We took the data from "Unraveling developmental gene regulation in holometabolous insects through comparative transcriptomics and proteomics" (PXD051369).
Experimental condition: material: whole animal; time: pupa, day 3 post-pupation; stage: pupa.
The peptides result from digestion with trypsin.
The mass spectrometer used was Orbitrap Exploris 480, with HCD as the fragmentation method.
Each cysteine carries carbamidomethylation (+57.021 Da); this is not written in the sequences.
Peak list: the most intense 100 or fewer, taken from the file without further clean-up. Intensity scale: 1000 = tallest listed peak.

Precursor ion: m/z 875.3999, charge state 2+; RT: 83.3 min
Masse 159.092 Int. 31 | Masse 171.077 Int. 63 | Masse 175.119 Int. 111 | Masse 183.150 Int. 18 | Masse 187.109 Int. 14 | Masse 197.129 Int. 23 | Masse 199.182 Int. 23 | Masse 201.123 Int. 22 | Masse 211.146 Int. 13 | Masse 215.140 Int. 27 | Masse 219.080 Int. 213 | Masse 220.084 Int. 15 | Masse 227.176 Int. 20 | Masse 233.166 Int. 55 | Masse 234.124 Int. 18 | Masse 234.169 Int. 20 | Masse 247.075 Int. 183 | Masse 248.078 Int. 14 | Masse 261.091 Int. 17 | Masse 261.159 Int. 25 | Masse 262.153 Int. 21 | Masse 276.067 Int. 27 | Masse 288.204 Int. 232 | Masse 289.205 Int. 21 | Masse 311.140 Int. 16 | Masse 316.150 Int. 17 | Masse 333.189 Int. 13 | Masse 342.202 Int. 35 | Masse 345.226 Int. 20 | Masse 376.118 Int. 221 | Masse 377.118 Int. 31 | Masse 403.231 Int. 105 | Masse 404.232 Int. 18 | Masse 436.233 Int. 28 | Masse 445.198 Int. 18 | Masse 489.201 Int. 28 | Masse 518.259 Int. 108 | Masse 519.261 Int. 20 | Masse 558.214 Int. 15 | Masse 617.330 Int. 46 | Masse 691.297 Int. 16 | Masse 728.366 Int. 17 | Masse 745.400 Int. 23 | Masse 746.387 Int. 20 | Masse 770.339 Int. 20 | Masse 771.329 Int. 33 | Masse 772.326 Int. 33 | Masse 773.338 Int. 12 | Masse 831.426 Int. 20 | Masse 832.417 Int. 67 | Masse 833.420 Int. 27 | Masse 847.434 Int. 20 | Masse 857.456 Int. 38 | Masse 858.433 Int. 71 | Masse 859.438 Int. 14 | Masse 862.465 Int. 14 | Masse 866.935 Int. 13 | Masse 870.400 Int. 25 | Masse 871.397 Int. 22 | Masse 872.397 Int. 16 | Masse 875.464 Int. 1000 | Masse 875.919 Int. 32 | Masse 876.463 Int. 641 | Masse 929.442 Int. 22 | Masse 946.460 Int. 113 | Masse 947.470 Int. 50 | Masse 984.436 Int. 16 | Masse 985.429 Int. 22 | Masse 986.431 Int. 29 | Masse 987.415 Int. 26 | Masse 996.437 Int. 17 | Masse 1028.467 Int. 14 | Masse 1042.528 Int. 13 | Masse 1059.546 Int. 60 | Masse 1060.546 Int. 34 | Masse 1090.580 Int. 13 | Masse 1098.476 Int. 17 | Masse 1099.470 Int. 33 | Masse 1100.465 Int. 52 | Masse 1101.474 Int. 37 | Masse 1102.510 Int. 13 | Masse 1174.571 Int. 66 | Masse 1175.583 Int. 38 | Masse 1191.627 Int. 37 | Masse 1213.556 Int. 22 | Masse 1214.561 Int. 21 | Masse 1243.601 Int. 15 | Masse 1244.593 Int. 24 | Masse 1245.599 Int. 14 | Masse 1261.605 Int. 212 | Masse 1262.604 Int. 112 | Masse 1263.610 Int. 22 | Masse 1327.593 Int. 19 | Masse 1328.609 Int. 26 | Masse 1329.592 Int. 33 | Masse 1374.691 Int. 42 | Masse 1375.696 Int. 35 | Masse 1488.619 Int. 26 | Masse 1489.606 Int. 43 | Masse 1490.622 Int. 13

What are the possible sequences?
DMEISDLNSQVN[Deamidated]DLR (0.99)

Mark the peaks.
175.12 is y1 | 288.20 is y2 | 403.23 is y3 | 518.26 is y4 | 617.33 is y5 | 832.42 is y7 | 946.46 is y8 | 1059.55 is y9 | 1174.57 is y10 | 1261.61 is y11 | 1374.69 is y12 | 247.08 is b2 | 376.12 is b3 | 489.20 is b4 | 728.37 is y6-17 | 929.44 is y8-17 | 1042.53 is y9-17 | 1243.60 is y11-18 | 987.42 is b9-18 | 219.08 is a2 | 201.12 is int(IS) | 261.09 is int(ME) | 316.15 is int(ISD) | 220.08 is a2 M+1 | 248.08 is b2 M+1 | 289.21 is y2 M+1 | 377.12 is b3 M+1 | 404.23 is y3 M+1 | 519.26 is y4 M+1 | 833.42 is y7 M+1 | 947.47 is y8 M+1 | 1060.55 is y9 M+1 | 1175.58 is y10 M+1 | 1262.60 is y11 M+1 | 1263.61 is y11 M+2 | 1375.70 is y12 M+1

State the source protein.
Troponin I (692734, Q5FYZ4), residues 139 to 153.